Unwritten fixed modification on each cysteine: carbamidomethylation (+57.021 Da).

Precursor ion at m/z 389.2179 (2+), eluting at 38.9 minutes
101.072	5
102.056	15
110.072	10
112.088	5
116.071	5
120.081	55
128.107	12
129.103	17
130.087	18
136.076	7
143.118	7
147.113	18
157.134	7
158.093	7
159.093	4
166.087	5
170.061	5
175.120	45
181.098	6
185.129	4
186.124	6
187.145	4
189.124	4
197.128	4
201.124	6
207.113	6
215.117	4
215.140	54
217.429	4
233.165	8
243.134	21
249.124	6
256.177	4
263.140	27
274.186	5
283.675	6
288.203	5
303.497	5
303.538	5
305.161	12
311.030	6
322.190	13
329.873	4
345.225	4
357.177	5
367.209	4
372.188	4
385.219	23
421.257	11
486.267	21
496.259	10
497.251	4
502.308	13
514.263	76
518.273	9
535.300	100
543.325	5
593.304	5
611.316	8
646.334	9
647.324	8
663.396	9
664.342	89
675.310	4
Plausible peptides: {"IAGDVFR": "strong, 95%"}
Molecular formula: C35H56N10O10 | Share of listed intensity explained: 31% | Cleavages seen: 5 of 6 | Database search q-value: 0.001 | Order taken from the database: G3-D4
Labelled peaks: y(6) 664.342; Imm-F 120.081; y(1) 175.120; y(2) 322.190; y(2)-NH3 305.161; y(3) 421.257; y(4)-H2O 518.273; y(6)-H2O 646.334; a(2) 157.134; y(1)-NH3 158.093; b(4) 357.177; y(5) 593.304; Imm-R-NH3 112.088; b(2) 185.129

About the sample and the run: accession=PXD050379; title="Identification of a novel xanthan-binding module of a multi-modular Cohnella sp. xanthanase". Biological source: Cohnella sp. Sample details: strain: 56 VKM B-36720; genome: JAZDQE000000000; material: culture supernatant (secretome); extract: in-gel tryptic digest. Proteolytic enzyme: trypsin. Note that the data were acquired on Q Exactive HF with HCD fragmentation.